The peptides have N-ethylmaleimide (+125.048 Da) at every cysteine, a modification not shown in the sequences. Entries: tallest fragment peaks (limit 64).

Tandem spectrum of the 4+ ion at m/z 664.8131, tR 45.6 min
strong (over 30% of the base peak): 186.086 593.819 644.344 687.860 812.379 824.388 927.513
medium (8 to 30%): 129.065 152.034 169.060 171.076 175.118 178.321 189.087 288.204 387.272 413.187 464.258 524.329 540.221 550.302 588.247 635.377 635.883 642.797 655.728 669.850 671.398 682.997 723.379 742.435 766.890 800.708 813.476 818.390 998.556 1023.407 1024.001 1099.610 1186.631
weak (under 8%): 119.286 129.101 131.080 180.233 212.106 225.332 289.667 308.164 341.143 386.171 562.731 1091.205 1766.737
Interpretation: GQAESHPSGGDTSASTSTANAAFHVLR
How sure: 0.99
Modifications: none
Theoretical neutral mass: 2655.2273 Da
Error: -1.5 ppm
Explained intensity: 70%
Bonds covered: 20 of 26
Order not fixed by the main ion series: G1-Q2, S5-H6, P7-D11
Peak assignments: 824.388 (y25+++); 687.860 (y13++); 186.086 (b2+); 927.513 (y8+); 644.344 (y12++); 593.819 (y11++); 1024.001 (y21++); 169.060 (b2-NH3+); 723.379 (y14++); 998.556 (y9+); 742.435 (y6+); 671.398 (y5+); 550.302 (y10++); 813.476 (y7+); 800.708 (y24+++); 1186.631 (y11+); 524.329 (y4+); 766.890 (y15++); 288.204 (y2+); 171.076 (internal TS-H2O); 1099.610 (y10+); 1023.407 (b11+); 387.272 (y3+); 189.087 (internal TS); 464.258 (y8++); 175.118 (y1+); 682.997 (y21+++); 562.731 (b12++); 386.171 (b4+)

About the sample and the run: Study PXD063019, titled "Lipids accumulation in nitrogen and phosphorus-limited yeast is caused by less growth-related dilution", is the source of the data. The study covers Yarrowia lipolytica and Rhodotorula toruloides. Sample details: strain: IFO0880; material: cells; method: label-free data-dependent acquisition, Orbitrap Fusion Lumos. Proteins were subjected to digestion with trypsin. Fragmentation: HCD.